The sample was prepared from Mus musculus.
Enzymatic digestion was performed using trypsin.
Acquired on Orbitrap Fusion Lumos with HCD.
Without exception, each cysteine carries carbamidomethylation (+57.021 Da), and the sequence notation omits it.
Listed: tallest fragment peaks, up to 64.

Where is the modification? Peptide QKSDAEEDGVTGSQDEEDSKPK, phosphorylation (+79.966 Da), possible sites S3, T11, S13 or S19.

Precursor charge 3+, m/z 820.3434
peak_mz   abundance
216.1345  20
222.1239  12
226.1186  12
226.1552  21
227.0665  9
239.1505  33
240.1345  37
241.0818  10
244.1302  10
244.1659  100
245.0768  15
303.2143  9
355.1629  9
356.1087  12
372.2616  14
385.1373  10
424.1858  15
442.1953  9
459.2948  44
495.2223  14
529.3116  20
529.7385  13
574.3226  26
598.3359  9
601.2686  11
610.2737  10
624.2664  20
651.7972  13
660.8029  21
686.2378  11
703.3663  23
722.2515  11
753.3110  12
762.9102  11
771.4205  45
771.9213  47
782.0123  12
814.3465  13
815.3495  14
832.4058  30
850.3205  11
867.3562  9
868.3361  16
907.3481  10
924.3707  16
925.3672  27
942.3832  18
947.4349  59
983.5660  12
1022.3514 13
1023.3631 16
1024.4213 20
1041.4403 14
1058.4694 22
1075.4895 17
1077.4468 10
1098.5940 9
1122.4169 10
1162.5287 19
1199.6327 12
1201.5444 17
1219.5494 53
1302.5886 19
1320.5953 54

It is on S3, making the peptide QKS(+79.97)DAEEDGVTGSQDEEDSKPK. Fits S3, not T11: y12++ at 660.8029 and y12 at 1320.5953. S3, not S13, is consistent with y12++ at 660.8029, y11 at 1219.5494 and y12 at 1320.5953. Ion evidence (y8 at 947.4349, y11 at 1219.5494 and y12 at 1320.5953) fits S3, not S19.

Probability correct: 98%
Fragment matches:
244.1659,y2
947.4349,y8
1320.5953,y12
1219.5494,y11
459.2948,y4
240.1345,b2-NH3
239.1505,b2-H2O
832.4058,y7
574.3226,y5
703.3663,y6
1058.4694,y9-NH3
660.8029,y12++
226.1552,y2-H2O
216.1345,internal-SK
1302.5886,y12-H2O
1162.5287,y10
942.3832,b9-H3PO4
1201.5444,y11-H2O
1075.4895,y9
1023.3631,b9-H2O isotope
245.0768,internal-ED
372.2616,y3
1041.4403,b10-H3PO4
1022.3514,b9-H2O
814.3465,precursor-H2O+++
651.7972,y12-H2O++
529.7385,y9-NH3++
601.2686,y11-H2O++
722.2515,b6-NH3
1122.4169,b10-NH3
610.2737,y11++
227.0665,internal-ED-H2O